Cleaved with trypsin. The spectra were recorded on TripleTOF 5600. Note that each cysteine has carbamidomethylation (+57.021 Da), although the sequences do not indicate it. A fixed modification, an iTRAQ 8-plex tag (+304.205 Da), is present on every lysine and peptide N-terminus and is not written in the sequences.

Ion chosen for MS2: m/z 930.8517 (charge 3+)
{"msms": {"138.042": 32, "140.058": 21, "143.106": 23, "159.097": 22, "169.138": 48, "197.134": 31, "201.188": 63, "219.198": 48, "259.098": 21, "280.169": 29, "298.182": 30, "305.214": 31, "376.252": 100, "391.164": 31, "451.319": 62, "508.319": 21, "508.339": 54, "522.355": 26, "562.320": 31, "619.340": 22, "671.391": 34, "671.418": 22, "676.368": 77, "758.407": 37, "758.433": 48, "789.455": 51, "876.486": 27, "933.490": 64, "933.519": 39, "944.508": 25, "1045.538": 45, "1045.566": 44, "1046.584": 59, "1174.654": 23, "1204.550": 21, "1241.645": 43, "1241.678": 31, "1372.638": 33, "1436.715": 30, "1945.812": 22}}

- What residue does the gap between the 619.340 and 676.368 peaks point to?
  It works out to 57.028, which fits glycine (G) (residue mass 57.021).

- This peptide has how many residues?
  The peptide is 20 residues long.

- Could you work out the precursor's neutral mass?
  (m/z − 1.00728) × 3 = 2789.533 Da.

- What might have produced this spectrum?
  1. AWGGISGLQFDLPVTWSYGK (99%)

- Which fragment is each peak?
  376.25 [b(1)] | 676.37 [b(4)] | 451.32 [y(1)] | 1046.58 [b(8)] | 508.34 [y(2)] | 789.46 [b(5)] | 758.43 [y(4)] | 1045.57 [y(6)] | 933.52 [b(7)] | 671.39 [y(3)] | 1241.68 [y(8)] | 305.21 [tag ion] | 562.32 [b(2)] | 876.49 [b(6)] | 944.51 [y(5)] | 1174.65 [b(9)] | 619.34 [b(3)]

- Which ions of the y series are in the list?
  y1, y2, y3, y4, y5, y6 and y8.

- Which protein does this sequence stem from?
  allantoinase (Ahy_A10g051072, A0A445BBF5), residues 397 to 416; it is shared, with other genes numbering 1.

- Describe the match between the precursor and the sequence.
  Since the calculated m/z is 930.8407, the error works out to +11.8 ppm.